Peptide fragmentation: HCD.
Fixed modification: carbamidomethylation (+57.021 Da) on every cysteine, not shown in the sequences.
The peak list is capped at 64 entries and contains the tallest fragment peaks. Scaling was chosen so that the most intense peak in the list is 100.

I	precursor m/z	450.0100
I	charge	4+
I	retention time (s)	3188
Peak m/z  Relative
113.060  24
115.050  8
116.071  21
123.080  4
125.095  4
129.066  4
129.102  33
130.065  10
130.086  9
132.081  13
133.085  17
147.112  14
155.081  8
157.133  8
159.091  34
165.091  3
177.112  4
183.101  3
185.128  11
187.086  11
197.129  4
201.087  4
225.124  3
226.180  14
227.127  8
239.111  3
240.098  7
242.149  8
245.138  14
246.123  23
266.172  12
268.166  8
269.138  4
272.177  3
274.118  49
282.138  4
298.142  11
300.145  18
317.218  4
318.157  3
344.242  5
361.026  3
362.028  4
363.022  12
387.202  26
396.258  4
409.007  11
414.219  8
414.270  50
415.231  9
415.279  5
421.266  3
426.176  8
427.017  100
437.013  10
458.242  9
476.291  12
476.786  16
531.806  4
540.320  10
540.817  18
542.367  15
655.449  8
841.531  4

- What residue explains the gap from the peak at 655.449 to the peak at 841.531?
  Difference 186.082, in line with tryptophan (W) (residue mass 186.079).

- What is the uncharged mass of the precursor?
  It is 1796.011 Da, since (m/z − 1.00728) × 4 gives that value.

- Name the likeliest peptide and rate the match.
  #1 SWLAELQQWLKPGLK: 90%

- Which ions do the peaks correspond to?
  147.112 (y1) | 317.218 (y3) | 414.270 (y4) | 542.367 (y5) | 655.449 (y6) | 841.531 (y7) | 421.266 (y7 2+) | 274.118 (b2) | 387.202 (b3) | 458.242 (b4) | 129.102 (y1-H2O) | 130.086 (y1-NH3) | 396.258 (y4-H2O) | 476.786 (y8-NH3 2+) | 540.817 (y9-NH3 2+) | 246.123 (a2) | 268.166 (internal PGL) | 159.091 (imm(W))

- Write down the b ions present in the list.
  b2, b3 and b4.